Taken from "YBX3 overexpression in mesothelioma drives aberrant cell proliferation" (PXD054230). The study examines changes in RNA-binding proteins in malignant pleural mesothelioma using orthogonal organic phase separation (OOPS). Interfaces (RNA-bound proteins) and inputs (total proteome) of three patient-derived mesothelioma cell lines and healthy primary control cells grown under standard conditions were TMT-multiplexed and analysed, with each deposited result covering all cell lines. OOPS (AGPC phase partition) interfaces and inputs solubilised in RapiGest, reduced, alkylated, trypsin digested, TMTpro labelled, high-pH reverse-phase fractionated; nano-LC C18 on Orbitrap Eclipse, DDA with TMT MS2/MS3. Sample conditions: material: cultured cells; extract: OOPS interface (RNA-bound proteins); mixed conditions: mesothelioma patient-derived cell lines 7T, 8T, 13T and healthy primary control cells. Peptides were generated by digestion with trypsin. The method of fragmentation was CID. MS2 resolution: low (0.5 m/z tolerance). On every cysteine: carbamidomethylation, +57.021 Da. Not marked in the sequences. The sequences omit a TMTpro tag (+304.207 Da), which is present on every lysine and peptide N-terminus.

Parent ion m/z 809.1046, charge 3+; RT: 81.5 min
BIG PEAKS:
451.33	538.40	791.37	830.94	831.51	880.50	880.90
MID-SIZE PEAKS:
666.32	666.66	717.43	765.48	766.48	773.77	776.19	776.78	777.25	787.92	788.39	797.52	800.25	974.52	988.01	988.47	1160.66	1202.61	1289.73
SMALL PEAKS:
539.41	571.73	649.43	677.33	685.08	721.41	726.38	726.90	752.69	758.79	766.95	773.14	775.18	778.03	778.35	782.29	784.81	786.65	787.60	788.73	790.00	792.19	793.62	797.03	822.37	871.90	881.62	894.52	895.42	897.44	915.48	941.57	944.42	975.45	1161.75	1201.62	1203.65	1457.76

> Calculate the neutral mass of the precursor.
2424.292 Da, obtained as 3 × (m/z − 1.00728).

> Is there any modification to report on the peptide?
Modifications to report: none.

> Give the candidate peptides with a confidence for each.
LGELAGESVENQEVQSK (99%)

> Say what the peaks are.
- y1, 451.33
- y2, 538.40
- y2 isotope, 539.41
- y3-NH3, 649.43
- y3, 666.32
- b4, 717.43
- y10++, 726.38
- y4, 765.48
- b5, 788.39
- y11++, 791.37
- b13++, 830.94
- b14++, 880.50
- y5, 894.52
- y5 isotope, 895.42
- b15++, 944.42
- b7, 974.52
- b7 isotope, 975.45
- b16++, 988.01
- b9, 1160.66
- b9 isotope, 1161.75
- b10, 1289.73

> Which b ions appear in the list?
b4, b5, b7, b9, b10, b13, b14, b15 and b16.